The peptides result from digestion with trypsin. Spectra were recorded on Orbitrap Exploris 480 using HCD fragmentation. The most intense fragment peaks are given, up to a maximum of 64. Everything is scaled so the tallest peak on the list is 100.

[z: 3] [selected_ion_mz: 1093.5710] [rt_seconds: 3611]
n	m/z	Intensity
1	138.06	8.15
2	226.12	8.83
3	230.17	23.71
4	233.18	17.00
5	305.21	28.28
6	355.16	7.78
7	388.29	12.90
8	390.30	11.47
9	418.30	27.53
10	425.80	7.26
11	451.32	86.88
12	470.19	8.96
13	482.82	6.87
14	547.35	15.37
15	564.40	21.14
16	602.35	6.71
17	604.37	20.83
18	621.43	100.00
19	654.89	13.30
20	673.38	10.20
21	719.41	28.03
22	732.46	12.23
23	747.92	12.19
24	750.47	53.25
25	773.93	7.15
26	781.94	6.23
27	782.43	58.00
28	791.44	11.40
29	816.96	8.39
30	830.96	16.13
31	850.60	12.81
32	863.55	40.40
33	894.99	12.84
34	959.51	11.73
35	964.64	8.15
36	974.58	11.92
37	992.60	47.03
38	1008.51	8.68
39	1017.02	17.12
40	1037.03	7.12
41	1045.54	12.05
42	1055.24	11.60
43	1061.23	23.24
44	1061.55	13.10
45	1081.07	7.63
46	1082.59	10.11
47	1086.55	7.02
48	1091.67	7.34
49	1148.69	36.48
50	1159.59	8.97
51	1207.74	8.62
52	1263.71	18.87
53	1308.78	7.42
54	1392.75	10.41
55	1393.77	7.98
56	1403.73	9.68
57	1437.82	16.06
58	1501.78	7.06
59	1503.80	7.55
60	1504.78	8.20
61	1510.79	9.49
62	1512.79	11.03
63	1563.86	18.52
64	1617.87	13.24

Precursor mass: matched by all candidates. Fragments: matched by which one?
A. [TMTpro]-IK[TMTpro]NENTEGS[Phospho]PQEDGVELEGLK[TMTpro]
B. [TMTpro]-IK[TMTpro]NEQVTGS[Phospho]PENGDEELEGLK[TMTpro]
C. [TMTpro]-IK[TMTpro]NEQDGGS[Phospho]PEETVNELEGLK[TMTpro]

A, namely [TMTpro]-IK[TMTpro]NENTEGS[Phospho]PQEDGVELEGLK[TMTpro]. Matching b and y ions: 24 for A, 12 for B and 13 for C.

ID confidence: 99%
Marked peaks: 621.43 y3, 451.32 y1, 782.43 b9-H3PO4 2+, 750.47 y4, 992.60 y6, 863.55 y5, 1148.69 y8, 305.21 cleaved tag, 719.41 b7 2+, 418.30 b1, 564.40 y2, 604.37 b5 2+, 1263.71 y9, 1563.86 b9-H3PO4, 1017.02 b13-H3PO4 2+, 830.96 b10-H3PO4 2+, 1437.82 b7, 547.35 b4 2+, 654.89 b6 2+, 1617.87 y12, 894.99 b11-H3PO4 2+, 850.60 b2, 732.46 y4-H2O, 747.92 b8 2+, 1045.54 b14-H3PO4 2+, 974.58 y6-H2O, 959.51 b12-H3PO4 2+, 390.30 a1, 1392.75 y10, 1159.59 b16-H3PO4 2+, 470.19 PQED internal, 226.12 PQ internal, 1207.74 b5, 964.64 b3, 355.16 PQE internal, 1503.80 y11-NH3, 1308.78 b6, 1091.67 y7, 425.80 b2 2+, 482.82 b3 2+